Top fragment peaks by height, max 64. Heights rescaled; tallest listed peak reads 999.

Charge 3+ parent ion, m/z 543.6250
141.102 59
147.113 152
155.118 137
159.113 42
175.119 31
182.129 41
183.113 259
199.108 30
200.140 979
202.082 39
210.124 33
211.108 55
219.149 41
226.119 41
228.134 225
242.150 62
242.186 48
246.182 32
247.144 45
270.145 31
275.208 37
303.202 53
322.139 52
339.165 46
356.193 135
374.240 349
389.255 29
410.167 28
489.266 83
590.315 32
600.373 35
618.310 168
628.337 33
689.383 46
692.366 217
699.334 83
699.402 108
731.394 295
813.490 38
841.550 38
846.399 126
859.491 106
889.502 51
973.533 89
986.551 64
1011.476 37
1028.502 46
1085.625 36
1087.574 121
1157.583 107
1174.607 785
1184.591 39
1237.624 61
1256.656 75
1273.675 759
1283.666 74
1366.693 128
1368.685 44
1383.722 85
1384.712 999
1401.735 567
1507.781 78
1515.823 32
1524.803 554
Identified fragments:
1384.712,y13-17
200.140,a2
1174.607,y11
1273.675,y12
1401.735,y13
374.240,y4
731.394,y7
228.134,b2
692.366,y13-18^2
618.310,y6
147.113,y1
356.193,b3
1087.574,y10
1157.583,y11-17
859.491,y8
973.533,y9
1383.722,y13-18
489.266,y5
1256.656,y12-17
242.150,internal LQ
1237.624,b11-18
211.108,b2-17
303.202,y3
242.186,internal KI
339.165,b3-17
202.082,internal SN
628.337,y12-18^2
210.124,b2-18
246.182,y2
Peptide call: NLQVSNNKIEDAGVK - near certain, 99%
PTMs: none; Theoretical neutral mass: 1627.8529 Da; Explained intensity: 72%; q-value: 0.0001; Observed mass: 1627.853 Da; Order taken from the database: N1-L2

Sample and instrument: This sample is of Mus musculus origin. Enzyme: trypsin. The instrument in this experiment was Q Exactive HF. Multiply charged fragments may be listed at their singly charged m/z, since the data were charge-deconvoluted.